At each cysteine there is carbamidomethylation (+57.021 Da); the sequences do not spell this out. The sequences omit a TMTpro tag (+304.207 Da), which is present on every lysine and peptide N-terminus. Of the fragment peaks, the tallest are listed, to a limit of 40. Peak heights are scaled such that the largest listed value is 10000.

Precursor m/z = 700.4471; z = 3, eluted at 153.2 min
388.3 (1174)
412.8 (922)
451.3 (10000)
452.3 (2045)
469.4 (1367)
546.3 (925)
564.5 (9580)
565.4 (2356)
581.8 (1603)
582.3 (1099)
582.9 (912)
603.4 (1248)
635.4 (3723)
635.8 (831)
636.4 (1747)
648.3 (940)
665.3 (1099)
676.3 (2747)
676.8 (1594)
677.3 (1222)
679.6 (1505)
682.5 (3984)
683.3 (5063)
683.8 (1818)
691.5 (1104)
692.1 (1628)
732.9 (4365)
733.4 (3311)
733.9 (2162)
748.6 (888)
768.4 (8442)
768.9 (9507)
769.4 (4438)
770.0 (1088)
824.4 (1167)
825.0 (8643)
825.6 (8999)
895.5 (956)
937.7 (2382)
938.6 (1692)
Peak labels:
| m/z | ion |
|---|---|
| 451.3 | y(1) |
| 564.5 | y(2) |
| 635.4 | y(3) |
| 748.6 | y(4) |
| 895.5 | y(5) |
| 581.8 | y(8)²⁺ |
| 412.8 | b(5)²⁺ |
| 937.7 | b(6) |
| 469.4 | b(6)²⁺ |
| 676.3 | b(10)²⁺ |
| 732.9 | b(11)²⁺ |
| 768.9 | b(12)²⁺ |
| 825.0 | b(13)²⁺ |
| 452.3 | y(1)+i |
| 565.4 | y(2)+i |
| 938.6 | b(6)+i |
Proposed peptide: HLGVILPAVM[Oxidation]LALK - 99%
PTMs: oxidation on M10
Chemical formula: C86[13C]14H173N19[15N]4O22S
Backbone bonds with an ion: 7 of 13
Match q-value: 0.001
From protein: Stalled ribosome sensor GCN1 (GCN1, Q92616)
Taxon: Homo sapiens
Measured neutral mass: 2098.319 Da
Residues whose order the peaks leave open: H1-I5, P7-V9

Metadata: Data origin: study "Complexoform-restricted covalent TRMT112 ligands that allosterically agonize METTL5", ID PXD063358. Biological source: Homo sapiens. Conditions of this sample: strain: Ramos; material: cells; extract: streptavidin enrichment of probe-labelled proteins (protein-directed ABPP); method: TMT multiplex, MS3, Orbitrap; multiplexed conditions: DMSO or competitors FWG-1A, FWG-1B, FWG-2A, FWG-2B (50 µM, 3 h) followed by alkyne probes FWG-3A, FWG-3B, FWG-4A, FWG-4B (10 µM, 1 h); fraction: 03. The digest was prepared with trypsin. These are CID spectra. Fragment masses are of low resolution, good to about 0.5 m/z.